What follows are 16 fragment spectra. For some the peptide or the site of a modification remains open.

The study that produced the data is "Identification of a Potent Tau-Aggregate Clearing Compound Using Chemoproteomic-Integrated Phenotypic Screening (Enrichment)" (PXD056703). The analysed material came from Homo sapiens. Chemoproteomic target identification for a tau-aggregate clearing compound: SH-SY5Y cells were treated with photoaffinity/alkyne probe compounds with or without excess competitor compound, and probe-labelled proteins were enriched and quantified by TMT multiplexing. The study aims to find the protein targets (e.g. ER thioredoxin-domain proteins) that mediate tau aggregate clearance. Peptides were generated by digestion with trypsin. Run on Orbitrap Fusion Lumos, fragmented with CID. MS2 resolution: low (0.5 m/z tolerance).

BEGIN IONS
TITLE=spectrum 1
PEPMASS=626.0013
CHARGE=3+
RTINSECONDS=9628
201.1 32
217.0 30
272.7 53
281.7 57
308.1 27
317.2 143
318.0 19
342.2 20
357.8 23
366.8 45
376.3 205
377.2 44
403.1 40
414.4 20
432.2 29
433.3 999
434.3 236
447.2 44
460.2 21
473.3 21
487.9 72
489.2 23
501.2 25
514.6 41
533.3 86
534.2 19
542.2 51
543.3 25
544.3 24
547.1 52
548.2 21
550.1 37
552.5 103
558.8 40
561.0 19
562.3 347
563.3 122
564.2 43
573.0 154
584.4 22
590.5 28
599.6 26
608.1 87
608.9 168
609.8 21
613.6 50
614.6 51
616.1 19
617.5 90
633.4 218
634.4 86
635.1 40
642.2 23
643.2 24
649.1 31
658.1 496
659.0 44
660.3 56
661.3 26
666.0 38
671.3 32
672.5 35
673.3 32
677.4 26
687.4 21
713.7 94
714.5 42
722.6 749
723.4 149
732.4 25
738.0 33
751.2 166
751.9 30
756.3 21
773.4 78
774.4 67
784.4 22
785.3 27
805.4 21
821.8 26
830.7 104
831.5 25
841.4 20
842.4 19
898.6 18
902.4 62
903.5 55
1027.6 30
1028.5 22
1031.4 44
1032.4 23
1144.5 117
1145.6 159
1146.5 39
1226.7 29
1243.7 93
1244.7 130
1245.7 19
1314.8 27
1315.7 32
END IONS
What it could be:
#1 SEWGSLLEELVAEGK[TMT6plex], high
Annotated peaks:
217.0 b2
317.2 y4(2+)
376.3 y1
377.2 y1+i
403.1 b3
433.3 y2
434.3 y2+i
460.2 b4
487.9 y7(2+)
547.1 b5
548.2 b5+i
552.5 y8(2+)
562.3 y3
563.3 y3+i
573.0 b10(2+)
608.9 y9(2+)
633.4 y4
634.4 y4+i
658.1 b12(2+)
660.3 b6
661.3 b6+i
722.6 b13(2+)
732.4 y5
751.2 b14(2+)
773.4 b7
830.7 y13(2+)
902.4 b8
1031.4 b9
1032.4 b9+i
1144.5 b10
1243.7 b11

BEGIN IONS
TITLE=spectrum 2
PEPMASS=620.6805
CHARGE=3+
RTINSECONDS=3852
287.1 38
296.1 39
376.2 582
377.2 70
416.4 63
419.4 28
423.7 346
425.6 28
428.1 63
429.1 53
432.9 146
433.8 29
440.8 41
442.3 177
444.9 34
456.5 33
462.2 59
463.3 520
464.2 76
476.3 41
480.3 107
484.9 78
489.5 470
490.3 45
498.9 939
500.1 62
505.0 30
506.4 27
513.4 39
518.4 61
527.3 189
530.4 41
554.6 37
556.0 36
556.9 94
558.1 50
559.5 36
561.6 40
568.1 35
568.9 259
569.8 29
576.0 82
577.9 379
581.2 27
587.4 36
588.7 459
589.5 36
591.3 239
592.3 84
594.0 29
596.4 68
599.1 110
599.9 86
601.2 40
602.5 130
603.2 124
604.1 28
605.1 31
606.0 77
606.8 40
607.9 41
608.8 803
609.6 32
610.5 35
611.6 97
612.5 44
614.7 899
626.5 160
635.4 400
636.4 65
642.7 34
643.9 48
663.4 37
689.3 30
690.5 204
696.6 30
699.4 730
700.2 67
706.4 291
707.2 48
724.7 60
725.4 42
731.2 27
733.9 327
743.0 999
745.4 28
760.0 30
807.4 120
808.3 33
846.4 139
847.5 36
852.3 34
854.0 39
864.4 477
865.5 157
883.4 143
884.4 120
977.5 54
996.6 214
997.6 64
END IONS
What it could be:
#1 K[TMT6plex]AFSGYLGTDQSK[TMT6plex], fairly high
#2 [TMT6plex]-KAFSGYLGTDQSK[TMT6plex], very low
Annotated peaks (best match):
376.2 y1
377.2 y1+i
432.9 y6(2+)
442.3 b6(2+)
463.3 y2
464.2 y2+i
480.3 y7-18(2+)
489.5 y7(2+)
498.9 b7(2+)
527.3 b8(2+)
568.9 b9-18(2+)
577.9 b9(2+)
591.3 y3
592.3 y3+i
599.1 y9(2+)
614.7 prec-18(3+)
626.5 b10-18(2+)
635.4 b10(2+)
663.4 b4
690.5 b11-18(2+)
699.4 b11(2+)
706.4 y4
707.2 y4+i
733.9 b12-18(2+)
743.0 b12(2+)
807.4 y5
808.3 y5+i
846.4 y6-18
847.5 y6-18+i
864.4 y6
883.4 b6
977.5 y7
996.6 b7
997.6 b7+i

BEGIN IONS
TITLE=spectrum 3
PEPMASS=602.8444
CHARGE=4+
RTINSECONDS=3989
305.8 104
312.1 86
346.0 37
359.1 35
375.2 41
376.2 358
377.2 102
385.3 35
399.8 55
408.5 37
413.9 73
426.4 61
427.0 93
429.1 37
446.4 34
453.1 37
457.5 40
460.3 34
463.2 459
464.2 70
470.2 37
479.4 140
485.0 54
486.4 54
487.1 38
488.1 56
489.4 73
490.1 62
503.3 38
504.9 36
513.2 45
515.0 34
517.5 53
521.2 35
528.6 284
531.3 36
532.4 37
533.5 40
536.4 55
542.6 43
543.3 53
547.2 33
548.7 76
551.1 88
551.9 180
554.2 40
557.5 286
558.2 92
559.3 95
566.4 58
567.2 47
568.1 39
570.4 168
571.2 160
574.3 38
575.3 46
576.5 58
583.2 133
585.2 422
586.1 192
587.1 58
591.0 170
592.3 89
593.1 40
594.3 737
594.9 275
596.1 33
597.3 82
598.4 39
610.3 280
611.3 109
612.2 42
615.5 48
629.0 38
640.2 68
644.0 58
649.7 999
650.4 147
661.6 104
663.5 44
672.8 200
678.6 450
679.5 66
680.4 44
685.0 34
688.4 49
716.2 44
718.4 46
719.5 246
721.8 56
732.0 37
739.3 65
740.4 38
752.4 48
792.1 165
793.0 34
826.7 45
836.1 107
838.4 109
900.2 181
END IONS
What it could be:
#1 K[TMT6plex]K[TMT6plex]HPDASVNFSEFSK[TMT6plex], low
#2 [TMT6plex]-KK[TMT6plex]HPDASVNFSEFSK[TMT6plex], low
Annotated peaks (best match):
305.8 y3(2+)
376.2 y1
377.2 y1+i
427.0 b3(2+)
463.2 y2
464.2 y2+i
528.6 b10(3+)
557.5 b11(3+)
592.3 y3-18
593.1 y3-18+i
594.3 y8(2+)
610.3 y3
611.3 y3+i
649.7 b13(3+)
661.6 b8(2+)
672.8 y10(2+)
678.6 b14(3+)
739.3 y4
740.4 y4+i
792.1 b10(2+)
900.2 b12(2+)

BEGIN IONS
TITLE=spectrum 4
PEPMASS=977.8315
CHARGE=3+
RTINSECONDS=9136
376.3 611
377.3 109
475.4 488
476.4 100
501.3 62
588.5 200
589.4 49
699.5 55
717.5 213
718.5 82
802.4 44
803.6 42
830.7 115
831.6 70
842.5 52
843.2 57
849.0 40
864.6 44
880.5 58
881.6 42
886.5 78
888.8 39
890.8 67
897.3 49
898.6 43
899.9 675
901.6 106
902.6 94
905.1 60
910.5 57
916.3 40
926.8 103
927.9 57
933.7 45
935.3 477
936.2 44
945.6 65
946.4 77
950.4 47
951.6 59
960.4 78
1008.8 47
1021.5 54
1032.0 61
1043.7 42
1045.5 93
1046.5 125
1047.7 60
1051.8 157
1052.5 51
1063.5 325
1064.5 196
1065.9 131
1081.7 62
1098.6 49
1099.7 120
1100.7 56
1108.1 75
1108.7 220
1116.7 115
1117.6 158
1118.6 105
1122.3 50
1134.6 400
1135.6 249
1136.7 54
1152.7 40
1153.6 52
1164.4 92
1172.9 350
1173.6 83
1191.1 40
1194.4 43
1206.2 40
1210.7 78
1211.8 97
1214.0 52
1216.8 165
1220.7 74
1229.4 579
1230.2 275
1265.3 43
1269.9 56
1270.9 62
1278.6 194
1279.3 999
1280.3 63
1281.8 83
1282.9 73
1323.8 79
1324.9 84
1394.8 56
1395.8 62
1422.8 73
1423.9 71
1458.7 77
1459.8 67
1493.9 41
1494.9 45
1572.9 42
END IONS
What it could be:
#1 DATNVGDEGGFAPNILENSEALELVK[TMT6plex], high
Annotated peaks:
376.3 y1
377.3 y1+i
475.4 y2
476.4 y2+i
501.3 b5
588.5 y3
589.4 y3+i
717.5 y4
718.5 y4+i
802.4 b8
830.7 y5
831.6 y5+i
899.9 y14(2+)
901.6 y6
916.3 b10
935.3 y15(2+)
951.6 b19(2+)
1008.8 y16(2+)
1045.5 b11-18
1046.5 b11-17
1051.8 b21(2+)
1063.5 b11
1064.5 b11+i
1065.9 y18(2+)
1099.7 y8-18
1108.1 b22(2+)
1117.6 y8 or b12-17
1134.6 b12
1135.6 b12+i
1172.9 b23(2+)
1229.4 b24(2+)
1278.6 b25(2+)
1458.7 b15
1459.8 b15+i

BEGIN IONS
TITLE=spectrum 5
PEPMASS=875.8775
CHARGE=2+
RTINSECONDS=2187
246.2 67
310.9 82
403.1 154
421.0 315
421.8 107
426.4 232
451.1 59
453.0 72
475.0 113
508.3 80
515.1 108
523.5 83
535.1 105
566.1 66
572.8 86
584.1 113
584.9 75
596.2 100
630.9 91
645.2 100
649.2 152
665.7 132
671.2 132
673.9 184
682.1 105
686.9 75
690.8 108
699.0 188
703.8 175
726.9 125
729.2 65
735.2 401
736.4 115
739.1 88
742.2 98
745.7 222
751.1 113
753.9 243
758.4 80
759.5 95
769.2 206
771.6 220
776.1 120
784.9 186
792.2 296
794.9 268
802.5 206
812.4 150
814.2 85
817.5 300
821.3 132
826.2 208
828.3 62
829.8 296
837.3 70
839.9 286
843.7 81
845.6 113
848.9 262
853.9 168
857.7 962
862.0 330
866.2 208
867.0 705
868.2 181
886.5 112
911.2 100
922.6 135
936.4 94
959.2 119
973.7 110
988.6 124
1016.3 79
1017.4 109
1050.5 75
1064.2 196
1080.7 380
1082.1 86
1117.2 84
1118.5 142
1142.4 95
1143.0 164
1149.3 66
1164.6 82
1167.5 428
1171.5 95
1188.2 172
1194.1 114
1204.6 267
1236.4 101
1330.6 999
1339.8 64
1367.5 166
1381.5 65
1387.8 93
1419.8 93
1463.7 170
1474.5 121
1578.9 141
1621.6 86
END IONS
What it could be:
#1 [TMT6plex]-GGGGGGYGSGGSSYGSGGGS, high
Annotated peaks:
403.1 y6-18
421.0 y6
421.8 y6+i
515.1 b5
566.1 y7-18
584.1 y7
671.2 y8
735.2 b7
758.4 y9
792.2 b8
867.0 prec-18(2+)
936.4 b10
959.2 y12
1016.3 y13
1149.3 b13-18
1167.5 b13
1236.4 y15
1330.6 b14
1474.5 b16

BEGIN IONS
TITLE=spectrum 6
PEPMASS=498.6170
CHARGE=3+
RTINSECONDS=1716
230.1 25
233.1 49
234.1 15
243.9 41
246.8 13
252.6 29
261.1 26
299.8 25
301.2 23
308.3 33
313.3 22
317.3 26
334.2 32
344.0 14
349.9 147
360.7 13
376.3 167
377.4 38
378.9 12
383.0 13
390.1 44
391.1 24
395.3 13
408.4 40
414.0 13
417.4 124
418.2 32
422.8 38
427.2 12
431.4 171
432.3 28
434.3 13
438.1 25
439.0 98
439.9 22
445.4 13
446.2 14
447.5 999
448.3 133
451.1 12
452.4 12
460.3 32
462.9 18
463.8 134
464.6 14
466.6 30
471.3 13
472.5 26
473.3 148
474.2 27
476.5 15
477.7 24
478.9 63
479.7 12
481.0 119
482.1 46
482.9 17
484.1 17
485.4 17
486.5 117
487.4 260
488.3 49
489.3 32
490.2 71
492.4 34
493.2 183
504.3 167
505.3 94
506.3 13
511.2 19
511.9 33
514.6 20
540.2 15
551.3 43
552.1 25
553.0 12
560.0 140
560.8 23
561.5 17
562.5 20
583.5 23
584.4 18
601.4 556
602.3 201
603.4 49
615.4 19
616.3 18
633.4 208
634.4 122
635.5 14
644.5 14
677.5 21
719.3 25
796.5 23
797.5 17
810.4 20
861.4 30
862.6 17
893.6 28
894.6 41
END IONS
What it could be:
#1 DK[TMT6plex]QPYEQK[TMT6plex], high
Annotated peaks:
349.9 b4(2+)
376.3 y1
377.4 y1+i
431.4 b5(2+)
447.5 y5(2+)
473.3 b2
474.2 b2+i
504.3 y2
560.0 b7(2+)
601.4 b3
602.3 b3+i
633.4 y3
796.5 y4
861.4 b5
862.6 b5+i
893.6 y5

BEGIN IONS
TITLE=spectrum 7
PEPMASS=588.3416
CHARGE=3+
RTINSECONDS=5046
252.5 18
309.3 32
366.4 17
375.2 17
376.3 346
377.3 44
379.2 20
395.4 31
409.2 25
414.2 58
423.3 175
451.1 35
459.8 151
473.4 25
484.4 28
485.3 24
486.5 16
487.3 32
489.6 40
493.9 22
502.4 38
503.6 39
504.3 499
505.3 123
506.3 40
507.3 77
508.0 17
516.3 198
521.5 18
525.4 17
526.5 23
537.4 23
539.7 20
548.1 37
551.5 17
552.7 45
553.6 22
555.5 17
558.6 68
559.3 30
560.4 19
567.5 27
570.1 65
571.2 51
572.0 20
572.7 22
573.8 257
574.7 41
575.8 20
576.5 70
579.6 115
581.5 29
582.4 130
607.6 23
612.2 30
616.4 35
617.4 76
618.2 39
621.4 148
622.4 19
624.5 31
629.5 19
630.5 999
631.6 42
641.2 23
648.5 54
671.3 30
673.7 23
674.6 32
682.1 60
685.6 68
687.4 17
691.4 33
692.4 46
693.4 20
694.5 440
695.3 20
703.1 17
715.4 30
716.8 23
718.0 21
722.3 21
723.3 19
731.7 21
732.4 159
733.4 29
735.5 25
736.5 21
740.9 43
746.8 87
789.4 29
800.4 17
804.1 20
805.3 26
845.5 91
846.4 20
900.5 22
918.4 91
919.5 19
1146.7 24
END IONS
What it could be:
#1 K[TMT6plex]SADTLWDIQK[TMT6plex], fairly high
Annotated peaks:
376.3 y1
377.3 y1+i
423.3 b6(2+)
459.8 y5(2+)
487.3 y2-17
504.3 y2
505.3 y2+i
573.8 b8(2+)
582.4 prec-18(3+)
617.4 y3
618.2 y3+i
621.4 b9-18(2+)
624.5 y8(2+)
630.5 b9(2+)
694.5 b10(2+)
732.4 y4 or b5
845.5 b6
846.4 b6+i
918.4 y5
919.5 y5+i
1146.7 b8

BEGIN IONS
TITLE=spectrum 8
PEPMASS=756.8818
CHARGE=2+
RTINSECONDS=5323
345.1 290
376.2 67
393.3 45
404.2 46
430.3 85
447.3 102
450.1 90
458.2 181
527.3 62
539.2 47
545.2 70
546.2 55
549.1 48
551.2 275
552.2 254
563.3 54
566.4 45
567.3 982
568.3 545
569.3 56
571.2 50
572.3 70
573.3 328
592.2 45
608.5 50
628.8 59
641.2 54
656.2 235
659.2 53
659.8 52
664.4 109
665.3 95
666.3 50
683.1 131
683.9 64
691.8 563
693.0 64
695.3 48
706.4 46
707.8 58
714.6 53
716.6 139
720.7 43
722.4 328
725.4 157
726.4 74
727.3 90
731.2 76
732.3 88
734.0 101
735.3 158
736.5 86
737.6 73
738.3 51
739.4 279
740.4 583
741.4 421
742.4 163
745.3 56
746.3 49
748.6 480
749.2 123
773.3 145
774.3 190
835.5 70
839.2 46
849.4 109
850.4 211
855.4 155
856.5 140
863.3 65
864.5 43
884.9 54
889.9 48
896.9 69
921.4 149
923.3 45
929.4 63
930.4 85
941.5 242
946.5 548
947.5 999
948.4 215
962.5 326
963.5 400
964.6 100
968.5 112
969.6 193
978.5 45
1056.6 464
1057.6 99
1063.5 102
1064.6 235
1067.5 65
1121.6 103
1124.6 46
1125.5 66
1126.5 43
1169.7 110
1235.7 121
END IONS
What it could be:
#1 [TMT6plex]-SSYPGQITGNM[Oxidation]I, high
Annotated peaks:
393.3 y3
404.2 b2
450.1 y4
539.2 a3
551.2 y5
567.3 b3
664.4 b4 or y6
774.3 y7-18
849.4 y8 or b6
929.4 y9-17
946.5 y9
962.5 b7
1063.5 b8

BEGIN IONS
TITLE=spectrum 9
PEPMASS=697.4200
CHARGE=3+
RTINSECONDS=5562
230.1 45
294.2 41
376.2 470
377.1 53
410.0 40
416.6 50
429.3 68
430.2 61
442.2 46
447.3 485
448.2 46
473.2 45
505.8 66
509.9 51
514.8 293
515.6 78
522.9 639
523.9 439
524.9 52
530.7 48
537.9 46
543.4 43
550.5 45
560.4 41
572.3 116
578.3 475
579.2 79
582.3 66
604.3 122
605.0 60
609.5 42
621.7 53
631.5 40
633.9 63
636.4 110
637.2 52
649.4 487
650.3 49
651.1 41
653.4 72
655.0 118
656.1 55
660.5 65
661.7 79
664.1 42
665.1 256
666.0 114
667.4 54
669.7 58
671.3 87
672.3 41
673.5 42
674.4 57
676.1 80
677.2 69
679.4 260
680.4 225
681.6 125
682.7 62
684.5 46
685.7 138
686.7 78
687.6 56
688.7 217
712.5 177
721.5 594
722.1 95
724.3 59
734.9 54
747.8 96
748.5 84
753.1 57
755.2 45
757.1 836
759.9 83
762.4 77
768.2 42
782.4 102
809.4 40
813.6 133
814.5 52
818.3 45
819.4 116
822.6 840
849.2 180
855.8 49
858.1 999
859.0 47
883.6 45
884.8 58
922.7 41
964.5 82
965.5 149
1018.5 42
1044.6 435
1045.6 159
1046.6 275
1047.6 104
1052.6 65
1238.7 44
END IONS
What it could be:
#1 K[TMT6plex]LTPITYPQGLAMAK[TMT6plex], fairly high
Annotated peaks:
376.2 y1
377.1 y1+i
429.3 y2-18
447.3 y2
448.2 y2+i
522.9 y8(2+)
572.3 b3 or b8(2+)
578.3 y3
579.2 y3+i
604.3 y9(2+)
636.4 b9(2+)
649.4 y4
650.3 y4+i
655.0 y10(2+)
665.1 b10(2+)
712.5 b11-18(2+)
721.5 b11(2+)
747.8 b12-18(2+)
757.1 b12(2+)
759.9 y12(2+)
762.4 y5
782.4 b5
813.6 b13-18(2+)
819.4 y6
822.6 b13(2+)
849.2 b14-18(2+)
858.1 b14(2+)
883.6 b6
1044.6 y8
1045.6 y8+i
1046.6 b7
1047.6 b7+i

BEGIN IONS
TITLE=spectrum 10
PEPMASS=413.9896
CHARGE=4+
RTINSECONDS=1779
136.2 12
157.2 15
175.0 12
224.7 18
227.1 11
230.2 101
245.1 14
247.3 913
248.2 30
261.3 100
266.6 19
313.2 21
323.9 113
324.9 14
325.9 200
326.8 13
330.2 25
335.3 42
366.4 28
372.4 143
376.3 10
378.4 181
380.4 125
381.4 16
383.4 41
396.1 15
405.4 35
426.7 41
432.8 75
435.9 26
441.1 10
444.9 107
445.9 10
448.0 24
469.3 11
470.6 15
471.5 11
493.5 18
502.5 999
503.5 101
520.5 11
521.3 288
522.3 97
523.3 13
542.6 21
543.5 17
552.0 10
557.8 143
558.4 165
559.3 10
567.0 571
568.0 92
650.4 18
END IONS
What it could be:
#1 K[TMT6plex]YEDEINK[TMT6plex]R, fairly high
Annotated peaks:
261.3 b2(2+)
323.9 y3(2+)
325.9 b3(2+)
330.2 a1
335.3 y6(3+)
378.4 y7(3+)
380.4 y4(2+)
383.4 b4(2+)
432.8 y8(3+)
435.9 y5-18(2+)
444.9 y5(2+)
448.0 b5(2+)
502.5 y6(2+)
521.3 b2
522.3 b2+i
557.8 y7-18(2+)
567.0 y7(2+)

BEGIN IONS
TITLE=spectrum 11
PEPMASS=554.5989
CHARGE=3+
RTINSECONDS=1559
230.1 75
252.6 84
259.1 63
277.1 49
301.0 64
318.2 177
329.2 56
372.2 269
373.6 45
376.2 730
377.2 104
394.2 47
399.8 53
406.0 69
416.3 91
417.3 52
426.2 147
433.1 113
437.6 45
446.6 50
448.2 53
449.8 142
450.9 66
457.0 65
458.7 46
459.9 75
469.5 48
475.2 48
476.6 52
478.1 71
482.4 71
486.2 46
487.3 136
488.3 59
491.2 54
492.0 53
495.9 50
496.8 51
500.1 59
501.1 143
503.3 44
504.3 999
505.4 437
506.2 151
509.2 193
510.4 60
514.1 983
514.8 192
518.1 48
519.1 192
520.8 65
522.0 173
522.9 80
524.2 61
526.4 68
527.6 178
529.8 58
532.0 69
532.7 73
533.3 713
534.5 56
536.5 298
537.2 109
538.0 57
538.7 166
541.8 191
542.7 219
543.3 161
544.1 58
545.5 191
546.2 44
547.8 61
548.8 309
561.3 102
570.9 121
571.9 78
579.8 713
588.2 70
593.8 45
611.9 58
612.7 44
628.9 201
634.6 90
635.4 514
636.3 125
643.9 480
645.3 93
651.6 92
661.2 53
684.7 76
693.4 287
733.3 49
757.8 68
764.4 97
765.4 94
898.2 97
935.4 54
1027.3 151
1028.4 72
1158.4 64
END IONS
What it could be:
#1 M[Oxidation]EELHNQEMQK[TMT6plex], high
Annotated peaks:
252.6 y2(2+)
259.1 b2-18
277.1 b2
318.2 y3(2+)
376.2 y1
377.2 y1+i
406.0 b3
449.8 b7(2+)
487.3 y2-17
488.3 y2-17+i
501.1 b4-18
504.3 y2
505.4 y2+i
514.1 b8(2+)
519.1 b4
548.8 prec-18(3+)
570.9 b9-18(2+)
579.8 b9(2+)
628.9 y8(2+)
635.4 y3
636.3 y3+i
643.9 b10(2+)
693.4 y9(2+)
764.4 y4
898.2 b7
1027.3 b8
1028.4 b8+i
1158.4 b9

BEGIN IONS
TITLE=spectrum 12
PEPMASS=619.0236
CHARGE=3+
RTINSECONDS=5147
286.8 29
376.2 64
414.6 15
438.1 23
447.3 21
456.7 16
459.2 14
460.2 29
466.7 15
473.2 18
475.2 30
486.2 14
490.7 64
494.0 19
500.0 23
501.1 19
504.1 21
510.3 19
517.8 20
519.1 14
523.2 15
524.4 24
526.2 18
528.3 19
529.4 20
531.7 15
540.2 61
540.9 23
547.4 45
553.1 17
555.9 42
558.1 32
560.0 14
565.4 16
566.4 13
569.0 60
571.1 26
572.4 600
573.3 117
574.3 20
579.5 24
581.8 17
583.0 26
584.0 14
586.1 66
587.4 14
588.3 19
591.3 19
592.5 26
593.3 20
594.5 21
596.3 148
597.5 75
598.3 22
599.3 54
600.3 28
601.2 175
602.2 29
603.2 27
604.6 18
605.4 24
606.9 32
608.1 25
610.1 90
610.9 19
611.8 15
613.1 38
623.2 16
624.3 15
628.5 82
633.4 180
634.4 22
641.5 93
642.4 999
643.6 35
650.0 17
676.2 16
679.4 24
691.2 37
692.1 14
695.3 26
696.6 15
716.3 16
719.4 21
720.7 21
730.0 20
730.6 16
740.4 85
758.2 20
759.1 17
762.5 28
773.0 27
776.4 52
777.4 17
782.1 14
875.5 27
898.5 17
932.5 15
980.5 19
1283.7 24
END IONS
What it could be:
#1 K[TMT6plex]FGEAIGM[Oxidation]GFPVK[TMT6plex], fairly high
Annotated peaks:
376.2 y1
475.2 y2
490.7 y7(2+)
547.4 y8(2+)
569.0 b9(2+)
572.4 y3
573.3 y3+i
583.0 y9(2+)
633.4 b10-18(2+)
642.4 b10(2+)
719.4 y4
740.4 b12(2+) or y12-18(2+)
762.5 b5
776.4 y5
777.4 y5+i
875.5 b6
1283.7 b10

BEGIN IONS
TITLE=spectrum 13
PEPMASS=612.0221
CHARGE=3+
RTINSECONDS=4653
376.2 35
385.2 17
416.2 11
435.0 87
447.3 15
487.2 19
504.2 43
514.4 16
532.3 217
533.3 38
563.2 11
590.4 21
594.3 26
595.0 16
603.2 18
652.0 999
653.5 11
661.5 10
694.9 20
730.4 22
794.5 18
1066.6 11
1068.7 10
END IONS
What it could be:
#1 VFDGIPPPYDK[TMT6plex]K[TMT6plex], fairly high
Annotated peaks:
376.2 y1
435.0 y7(3+)
504.2 a5
532.3 b5
533.3 b5+i
594.3 y6-18(2+)
652.0 y7(2+)
730.4 b11(2+)

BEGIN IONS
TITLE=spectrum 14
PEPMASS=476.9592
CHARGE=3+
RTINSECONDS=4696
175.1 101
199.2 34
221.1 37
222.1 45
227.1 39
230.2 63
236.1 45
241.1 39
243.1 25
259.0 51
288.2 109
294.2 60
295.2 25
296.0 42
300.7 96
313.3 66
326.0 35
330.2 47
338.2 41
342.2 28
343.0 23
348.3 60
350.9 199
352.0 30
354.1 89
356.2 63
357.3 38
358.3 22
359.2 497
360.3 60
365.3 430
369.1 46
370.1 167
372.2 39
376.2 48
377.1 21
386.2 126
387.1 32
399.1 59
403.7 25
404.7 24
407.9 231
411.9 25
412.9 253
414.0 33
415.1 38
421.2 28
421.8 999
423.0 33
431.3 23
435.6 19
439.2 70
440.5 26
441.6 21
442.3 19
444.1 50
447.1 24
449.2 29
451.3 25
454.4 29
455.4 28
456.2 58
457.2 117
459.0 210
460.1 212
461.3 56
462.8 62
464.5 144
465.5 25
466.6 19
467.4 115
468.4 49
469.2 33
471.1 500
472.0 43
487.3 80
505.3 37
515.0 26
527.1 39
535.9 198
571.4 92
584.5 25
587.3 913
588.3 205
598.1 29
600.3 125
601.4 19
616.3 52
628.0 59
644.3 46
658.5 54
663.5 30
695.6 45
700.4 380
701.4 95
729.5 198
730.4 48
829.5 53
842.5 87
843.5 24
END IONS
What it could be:
#1 LK[TMT6plex]EELIDAIR, high
Annotated peaks:
175.1 y1
288.2 y2
300.7 b3(2+)
350.9 y6(2+)
359.2 y3
360.3 y3+i
365.3 b4(2+)
412.9 b5-18(2+)
421.8 b5(2+)
457.2 y4-17
471.1 prec-18(3+)
535.9 b7(2+)
571.4 b8(2+)
587.3 y5
588.3 y5+i
600.3 b3
601.4 b3+i
700.4 y6
729.5 b4
730.4 b4+i
829.5 y7
842.5 b5
843.5 b5+i

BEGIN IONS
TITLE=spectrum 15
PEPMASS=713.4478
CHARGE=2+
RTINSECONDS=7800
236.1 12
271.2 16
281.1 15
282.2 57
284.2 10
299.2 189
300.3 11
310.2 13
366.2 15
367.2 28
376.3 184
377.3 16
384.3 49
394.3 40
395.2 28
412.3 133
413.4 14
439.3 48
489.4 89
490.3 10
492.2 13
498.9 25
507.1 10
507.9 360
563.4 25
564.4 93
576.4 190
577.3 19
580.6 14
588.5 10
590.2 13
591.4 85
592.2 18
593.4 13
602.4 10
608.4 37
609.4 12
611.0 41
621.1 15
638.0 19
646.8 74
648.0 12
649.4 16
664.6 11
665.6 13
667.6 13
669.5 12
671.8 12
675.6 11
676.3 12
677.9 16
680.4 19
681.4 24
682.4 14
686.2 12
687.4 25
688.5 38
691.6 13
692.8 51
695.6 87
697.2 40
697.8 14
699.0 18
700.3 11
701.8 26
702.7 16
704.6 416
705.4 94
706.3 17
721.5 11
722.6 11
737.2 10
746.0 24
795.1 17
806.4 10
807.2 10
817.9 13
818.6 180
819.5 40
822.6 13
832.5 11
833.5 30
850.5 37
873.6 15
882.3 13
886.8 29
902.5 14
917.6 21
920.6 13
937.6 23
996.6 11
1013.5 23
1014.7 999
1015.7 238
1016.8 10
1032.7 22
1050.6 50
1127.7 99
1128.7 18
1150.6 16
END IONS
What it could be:
#1 QGLLPVLESLK[TMT6plex], high
Annotated peaks:
282.2 b3-17
299.2 b3
376.3 y1
377.3 y1+i
384.3 a4
394.3 b4-18
412.3 b4
413.4 b4+i
489.4 y2
490.3 y2+i
507.9 y7(2+)
564.4 y8(2+)
576.4 y3
577.3 y3+i
591.4 b6-17
592.2 b6-17+i
608.4 b6
609.4 b6+i
687.4 y4-18
688.5 y4-17
704.6 prec-18(2+)
705.4 y4
706.3 y4+i
818.6 y5
819.5 y5+i
833.5 b8-17
850.5 b8
917.6 y6
937.6 b9
1014.7 y7
1015.7 y7+i
1032.7 b10-18
1050.6 b10
1127.7 y8
1128.7 y8+i

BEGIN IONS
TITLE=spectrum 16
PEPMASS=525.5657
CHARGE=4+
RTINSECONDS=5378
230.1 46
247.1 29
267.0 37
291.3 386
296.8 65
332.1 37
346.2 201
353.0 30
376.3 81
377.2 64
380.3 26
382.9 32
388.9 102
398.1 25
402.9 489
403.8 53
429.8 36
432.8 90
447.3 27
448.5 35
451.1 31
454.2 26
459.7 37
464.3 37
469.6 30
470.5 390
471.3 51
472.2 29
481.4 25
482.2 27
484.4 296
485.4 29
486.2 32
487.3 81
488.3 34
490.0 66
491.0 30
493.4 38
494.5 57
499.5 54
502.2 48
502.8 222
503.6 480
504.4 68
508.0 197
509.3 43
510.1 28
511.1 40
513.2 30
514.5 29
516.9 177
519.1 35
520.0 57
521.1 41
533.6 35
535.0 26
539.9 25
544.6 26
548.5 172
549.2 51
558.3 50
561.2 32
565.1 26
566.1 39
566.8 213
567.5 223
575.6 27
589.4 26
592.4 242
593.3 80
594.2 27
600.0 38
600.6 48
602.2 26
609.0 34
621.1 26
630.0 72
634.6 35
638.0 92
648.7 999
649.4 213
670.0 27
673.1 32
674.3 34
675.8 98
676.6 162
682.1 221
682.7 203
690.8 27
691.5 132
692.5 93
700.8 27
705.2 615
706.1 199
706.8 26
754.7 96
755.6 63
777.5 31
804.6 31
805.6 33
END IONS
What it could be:
#1 K[TMT6plex]YAVLYQPLFDK[TMT6plex]R, fairly high
Annotated peaks:
346.2 b4(2+)
402.9 b5(2+)
432.8 y8(3+)
470.5 y9(3+)
484.4 b6(2+)
502.8 y6(2+)
548.5 b7(2+)
566.8 y7(2+)
592.4 b3
593.3 b3+i
648.7 y8(2+)
691.5 b4
705.2 y9(2+)
754.7 y10(2+)
804.6 b5